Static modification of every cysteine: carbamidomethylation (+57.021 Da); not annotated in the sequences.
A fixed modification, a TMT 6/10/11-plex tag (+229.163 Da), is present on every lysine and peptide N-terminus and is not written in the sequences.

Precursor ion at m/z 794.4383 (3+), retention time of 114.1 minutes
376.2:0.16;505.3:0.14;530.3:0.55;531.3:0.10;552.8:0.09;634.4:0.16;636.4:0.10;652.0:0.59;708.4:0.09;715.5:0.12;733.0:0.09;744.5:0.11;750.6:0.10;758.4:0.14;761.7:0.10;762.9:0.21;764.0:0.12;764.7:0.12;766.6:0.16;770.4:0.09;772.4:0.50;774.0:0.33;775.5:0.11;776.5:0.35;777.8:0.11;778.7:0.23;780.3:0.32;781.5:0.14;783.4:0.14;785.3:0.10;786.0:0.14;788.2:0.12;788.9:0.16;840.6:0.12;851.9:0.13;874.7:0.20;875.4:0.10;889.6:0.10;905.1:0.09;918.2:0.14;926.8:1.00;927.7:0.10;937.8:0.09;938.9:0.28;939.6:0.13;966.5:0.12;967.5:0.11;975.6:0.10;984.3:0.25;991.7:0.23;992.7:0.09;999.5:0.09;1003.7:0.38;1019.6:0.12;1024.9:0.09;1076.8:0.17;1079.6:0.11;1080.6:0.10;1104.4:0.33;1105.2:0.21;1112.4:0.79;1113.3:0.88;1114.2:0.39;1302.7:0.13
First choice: NADFECLPTLKEEK (0.99)
Chemical formula: C97[13C]12H176N21[15N]3O32S
Error: +0.6 ppm
Matched intensity: 33%
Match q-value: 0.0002
Protein: Transmembrane protein 154 (TMEM154, Q6P9G4)
Position in protein: 159-172
Residues the ladder does not order: F4-C6, P8-L10
Identified fragments:
376.2 y1
505.3 y2
530.3 b3
531.3 b3 M+1
634.4 y3
652.0 y7++
708.4 y8++
874.7 b11++
926.8 y11++
966.5 b6
984.3 y12++
991.7 y4
992.7 y4 M+1
1003.7 b13++
1019.6 y13++
1079.6 b7
1302.7 y7

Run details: The material is from Homo sapiens. Digestion was done with trypsin. Spectra were acquired by CID fragmentation; the instrument was Orbitrap Fusion. The fragment scans are low resolution (about ±0.5 m/z).